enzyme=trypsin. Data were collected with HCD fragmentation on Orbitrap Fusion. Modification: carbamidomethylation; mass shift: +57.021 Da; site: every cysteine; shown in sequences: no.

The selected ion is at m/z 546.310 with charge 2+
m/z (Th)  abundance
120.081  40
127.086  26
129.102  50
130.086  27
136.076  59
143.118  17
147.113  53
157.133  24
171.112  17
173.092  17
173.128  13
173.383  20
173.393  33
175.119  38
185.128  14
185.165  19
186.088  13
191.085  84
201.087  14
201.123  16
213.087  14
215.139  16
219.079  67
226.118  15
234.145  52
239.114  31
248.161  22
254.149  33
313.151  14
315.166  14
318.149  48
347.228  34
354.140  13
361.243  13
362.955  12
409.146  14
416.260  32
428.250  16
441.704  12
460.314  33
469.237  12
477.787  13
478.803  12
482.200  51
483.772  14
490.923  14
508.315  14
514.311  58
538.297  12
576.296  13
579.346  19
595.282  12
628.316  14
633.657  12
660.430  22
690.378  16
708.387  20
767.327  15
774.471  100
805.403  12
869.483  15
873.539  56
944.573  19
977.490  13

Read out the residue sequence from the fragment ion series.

The precursor has m/z 546.310 and charge 2+, which gives a neutral mass of 1090.605 Da.

Start at 19.018 (water plus a proton) and follow the y series from the C-terminus:
y1 147.113: +128.095 = K
y2 234.145: +87.032 = S
y3 347.228: +113.083 = L/I
y4 460.314: +113.086 = L/I
y6 660.430: +200.116 = a gap, perhaps L/I + S, or T + V
y7 774.471: +114.041 = N
y8 873.539: +99.068 = V
y9 944.573: +71.034 = A
From the last y ion up to MH+: 147.04 = M(+15.99)

b series, N-terminal end first, starting from the mass of a proton (1.007):
b2 219.079: +218.072 = a gap, perhaps A + M(+15.99), or M + S
b3 318.149: +99.070 = V

Sequence with mass gaps: M(ox)AVN{200.116}LLSK. Mass does not tell L from I, so L stands for either.

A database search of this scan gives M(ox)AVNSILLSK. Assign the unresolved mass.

- SI: calculated 200.116, observed 200.116
Its calculated mass is 1090.606 Da, and the precursor gives 1090.605.

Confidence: 0.99
Interpreted peaks: 129.102 is y1-H2O, 130.086 is y1-NH3, 147.113 is y1, 191.085 is a2, 219.079 is b2, 234.145 is y2, 254.149 is b3-CH4SO, 315.166 is internal NSI, 318.149 is b3, 347.228 is y3, 428.250 is internal NSIL, 460.314 is y4, 514.311 is p-CH4SO 2+, 660.430 is y6, 774.471 is y7, 873.539 is y8, 944.573 is y9